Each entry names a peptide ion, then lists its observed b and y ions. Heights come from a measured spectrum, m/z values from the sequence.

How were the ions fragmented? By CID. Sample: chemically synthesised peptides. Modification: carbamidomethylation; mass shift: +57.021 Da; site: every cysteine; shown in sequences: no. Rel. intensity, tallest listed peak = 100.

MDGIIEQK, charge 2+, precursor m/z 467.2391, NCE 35
147.113	2.2 (y1)
247.075	34.8 (b2)
275.171	8.7 (y2)
304.096	10.9 (b3)
404.214	22.8 (y3)
417.180	34.8 (b4)
517.298	100.0 (y4)
530.264	10.9 (b5)
630.382	7.6 (y5)
659.307	6.5 (b6)
687.404	84.8 (y6)
787.365	5.4 (b7)
802.430	51.1 (y7)

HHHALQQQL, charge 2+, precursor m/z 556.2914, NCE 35
242.114	7.0 (b4^2+)
260.160	5.0 (y2)
275.125	14.0 (b2)
362.686	2.0 (b6^2+)
388.219	4.0 (y3)
412.184	4.0 (b3)
426.715	12.0 (b7^2+)
483.221	11.0 (b4)
487.762	4.0 (y8^2+)
490.744	100.0 (b8^2+)
516.278	5.0 (y4)
596.305	18.0 (b5)
629.362	4.0 (y5)
700.399	3.0 (y6)
724.364	21.0 (b6)
837.458	12.0 (y7)
852.422	16.0 (b7)
974.517	2.0 (y8)

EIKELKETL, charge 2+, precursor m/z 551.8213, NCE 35
233.150	33.3 (y2)
430.758	83.3 (y7^2+)
486.274	50.0 (b8^2+)
487.300	100.0 (y8^2+)
490.287	33.3 (y4)
603.371	50.0 (y5)
732.414	50.0 (y6)
860.509	33.3 (y7)

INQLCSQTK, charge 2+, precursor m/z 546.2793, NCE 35
228.134	25.0 (b2)
248.160	10.0 (y2)
312.145	1.0 (y5^2+)
356.193	35.0 (b3)
376.219	6.0 (y3)
432.716	17.0 (y7^2+)
463.251	44.0 (y4)
469.277	25.0 (b4)
489.737	37.0 (y8^2+)
623.282	100.0 (y5)
629.308	13.0 (b5)
716.340	2.0 (b6)
736.366	79.0 (y6)
844.398	7.0 (b7)
864.424	84.0 (y7)
945.446	6.0 (b8)
978.467	13.0 (y8)

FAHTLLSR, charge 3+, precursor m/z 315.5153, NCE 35
175.119	11.0 (y1)
188.121	10.0 (y3^2+)
219.113	3.0 (b2)
229.113	10.0 (b4^2+)
244.663	5.0 (y4^2+)
262.151	79.0 (y2)
285.655	24.0 (b5^2+)
295.187	9.0 (y5^2+)
342.197	8.0 (b6^2+)
356.172	10.0 (b3)
363.716	18.0 (y6^2+)
375.235	89.0 (y3)
385.713	2.0 (b7^2+)
399.235	100.0 (y7^2+)
457.219	6.0 (b4)
488.319	6.0 (y4)
570.303	9.0 (b5)
589.367	4.0 (y5)

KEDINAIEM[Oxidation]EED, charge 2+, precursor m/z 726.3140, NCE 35
258.145	3.0 (b2)
263.087	2.0 (y2)
373.172	2.0 (b3)
392.130	4.0 (y3)
457.235	1.0 (b8^2+)
486.256	14.0 (b4)
530.753	2.0 (b9^2+)
539.165	16.0 (y4)
595.274	8.0 (b10^2+)
600.299	9.0 (b5)
659.795	60.0 (b11^2+)
668.208	65.0 (y5)
671.336	28.0 (b6)
781.292	22.0 (y6)
784.420	100.0 (b7)
852.329	14.0 (y7)
913.463	27.0 (b8)
966.372	18.0 (y8)
1060.498	15.0 (b9)
1079.456	2.0 (y9)
1189.541	13.0 (b10)
1194.483	4.0 (y10)
1323.526	4.0 (y11)

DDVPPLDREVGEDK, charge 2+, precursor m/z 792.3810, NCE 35
262.140	3.0 (y2)
448.204	4.0 (y4)
547.272	4.0 (y5)
579.293	6.0 (y10^2+)
627.820	100.0 (y11^2+)
677.354	96.0 (y12^2+)
734.868	29.0 (y13^2+)
752.346	2.0 (b7)
832.416	11.0 (y7)
947.443	3.0 (y8)
1037.490	4.0 (b9)
1060.527	1.0 (y9)
1136.558	5.0 (b10)
1157.580	11.0 (y10)
1193.580	1.0 (b11)
1254.632	10.0 (y11)
1322.622	8.0 (b12)
1437.649	6.0 (b13)

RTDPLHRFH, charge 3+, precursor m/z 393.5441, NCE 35
156.077	9.0 (y1)
230.127	2.0 (y3^2+)
235.622	2.0 (b4^2+)
292.164	2.0 (b5^2+)
298.656	20.0 (y4^2+)
303.145	2.0 (y2)
355.198	5.0 (y5^2+)
360.693	6.0 (b6^2+)
373.183	100.0 (b3)
403.725	75.0 (y6^2+)
438.744	4.0 (b7^2+)
459.246	11.0 (y3)
470.236	7.0 (b4)
511.762	4.0 (y8^2+)
512.278	11.0 (b8^2+)
583.320	5.0 (b5)
596.305	18.0 (y4)
709.389	1.0 (y5)

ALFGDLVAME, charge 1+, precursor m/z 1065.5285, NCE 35
504.245	5.0 (b5)
562.291	1.0 (y5)
617.329	12.0 (b6)
716.398	53.0 (b7)
734.339	6.0 (y7)
787.435	69.0 (b8)
881.407	10.0 (y8)
918.475	100.0 (b9)

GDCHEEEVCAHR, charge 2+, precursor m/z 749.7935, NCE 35
312.178	6.0 (y2)
333.086	2.0 (b3)
383.215	9.0 (y3)
470.145	10.0 (b4)
478.674	1.0 (b8^2+)
515.225	2.0 (y8^2+)
543.246	31.0 (y4)
583.754	15.0 (y9^2+)
599.188	17.0 (b5)
642.314	27.0 (y5)
663.769	100.0 (y10^2+)
721.283	8.0 (y11^2+)
728.230	42.0 (b6)
771.357	24.0 (y6)
857.273	12.0 (b7)
900.399	36.0 (y7)
956.341	17.0 (b8)
1029.442	39.0 (y8)
1116.372	8.0 (b9)
1166.501	7.0 (y9)
1187.409	7.0 (b10)
1324.468	12.0 (b11)

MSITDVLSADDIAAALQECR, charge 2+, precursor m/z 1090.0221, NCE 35
335.150	9.0 (y2)
433.212	2.0 (b4)
464.192	11.0 (y3)
548.238	3.0 (b5)
592.251	39.0 (y4)
631.296	1.0 (y11^2+)
647.307	7.0 (b6)
705.335	64.0 (y5)
760.391	8.0 (b7)
766.872	3.0 (y14^2+)
776.372	84.0 (y6)
816.406	3.0 (y15^2+)
847.423	100.0 (b8)
873.920	2.0 (y16^2+)
918.460	93.0 (b9)
924.444	7.0 (y17^2+)
980.986	5.0 (y18^2+)
1024.502	4.0 (y19^2+)
1031.530	16.0 (y9)
1033.487	17.0 (b10)
1146.557	24.0 (y10)
1148.514	16.0 (b11)
1261.598	68.0 (b12)
1332.635	51.0 (b13)
1403.672	17.0 (b14)
1419.653	72.0 (y13)
1474.709	15.0 (b15)
1532.737	37.0 (y14)
1587.793	16.0 (b16)
1631.806	11.0 (y15)
1715.852	9.0 (b17)
1746.833	4.0 (y16)
1844.895	4.0 (b18)
1847.880	3.0 (y17)

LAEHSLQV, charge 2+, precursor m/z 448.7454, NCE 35
185.128	4.0 (b2)
246.145	8.0 (y2)
314.171	2.0 (b3)
326.177	3.0 (b6^2+)
359.229	3.0 (y3)
390.206	100.0 (b7^2+)
392.203	3.0 (y7^2+)
583.320	2.0 (y5)
651.346	19.0 (b6)
712.362	7.0 (y6)
779.405	45.0 (b7)
783.400	2.0 (y7)

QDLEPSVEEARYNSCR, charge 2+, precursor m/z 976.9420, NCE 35
699.288	1.9 (y5)
734.336	28.3 (y12^2+)
855.389	100.0 (y6)
926.426	3.8 (y7)
1055.469	1.9 (y8)

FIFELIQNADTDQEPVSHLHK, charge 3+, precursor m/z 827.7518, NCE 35
261.160	5.0 (b2)
408.228	2.0 (b3)
409.238	4.0 (y7^2+)
473.759	1.0 (y8^2+)
537.271	8.0 (b4)
595.302	2.0 (y10^2+)
621.347	2.0 (y5)
645.826	5.0 (y11^2+)
650.355	13.0 (b5)
703.339	5.0 (y12^2+)
720.415	2.0 (y6)
738.857	6.0 (y13^2+)
763.439	12.0 (b6)
795.879	28.0 (y14^2+)
817.468	4.0 (y7)
859.908	28.0 (y15^2+)
891.497	4.0 (b7)
916.450	59.0 (y16^2+)
972.992	36.0 (y17^2+)
1005.540	2.0 (b8)
1037.514	26.0 (y18^2+)
1074.569	2.0 (y9)
1076.578	2.0 (b9)
1111.048	100.0 (y19^2+)
1168.071	9.0 (b20^2+)
1191.604	2.0 (b10)